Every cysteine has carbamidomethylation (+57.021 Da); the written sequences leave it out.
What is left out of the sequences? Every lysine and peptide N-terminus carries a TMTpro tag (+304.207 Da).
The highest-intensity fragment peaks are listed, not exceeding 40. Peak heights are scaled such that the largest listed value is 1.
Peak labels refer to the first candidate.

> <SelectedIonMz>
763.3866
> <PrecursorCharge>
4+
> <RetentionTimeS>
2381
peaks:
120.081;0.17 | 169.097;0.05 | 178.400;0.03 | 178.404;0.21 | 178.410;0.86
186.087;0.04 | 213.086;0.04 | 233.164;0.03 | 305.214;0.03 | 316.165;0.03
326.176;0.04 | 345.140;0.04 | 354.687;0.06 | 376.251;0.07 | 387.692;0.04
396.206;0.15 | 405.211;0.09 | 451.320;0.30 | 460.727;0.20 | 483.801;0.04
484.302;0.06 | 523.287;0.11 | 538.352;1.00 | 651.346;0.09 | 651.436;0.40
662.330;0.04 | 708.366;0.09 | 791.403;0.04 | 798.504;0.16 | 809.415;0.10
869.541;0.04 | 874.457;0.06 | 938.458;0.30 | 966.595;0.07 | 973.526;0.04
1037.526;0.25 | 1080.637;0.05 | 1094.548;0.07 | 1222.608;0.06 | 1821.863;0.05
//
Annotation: {"451.320": "y1 +K", "538.352": "y2 +S", "651.436": "y3 +L", "798.504": "y4 +F", "869.541": "y5 +A", "966.595": "y6 +P", "483.801": "y6++", "1080.637": "y8 +GG", "376.251": "b1 +A", "523.287": "b2 +M[Oxidation]", "651.346": "b3 +Q", "708.366": "b4 +G", "809.415": "b5 +T", "938.458": "b6 +E", "1037.526": "b7 +V", "1094.548": "b8 +G", "1222.608": "b9 +Q", "791.403": "b5-H2O", "874.457": "b6-CH4SO", "973.526": "b7-CH4SO", "169.097": "internal PA", "186.087": "internal QG", "316.165": "internal PAF", "345.140": "internal QTD", "120.081": "imm F", "305.214": "cleaved tag"}
Hits: {"AM[Oxidation]QGTEVGQTDQTDSTGGPAFLSK": 0.99}
PTMs: oxidation on M2
Calculated mass: 3049.5159 Da
Error: +0.4 ppm
Matched intensity: 66%
Cleavages seen: 16 of 23
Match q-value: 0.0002
From protein: Transport and Golgi organization protein 1 homolog (MIA3, Q5JRA6)
Position in protein: 696-719
Precursor neutral mass: 3049.517 Da
Residues the ladder does not order: T10-T16

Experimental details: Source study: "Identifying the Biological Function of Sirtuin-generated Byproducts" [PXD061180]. Organism(s): Homo sapiens. Sample conditions: strain: HCT116; material: cell lysate; extract: soluble fraction after 48-58 °C heat gradient; multiplexed treatments: water control, O-acetyl-ADP-ribose, ADP-ribose, nicotinamide, NAD, AMP (1 mM each). The peptides result from digestion with trypsin. The instrument was Orbitrap Fusion Lumos, and the fragmentation method was HCD.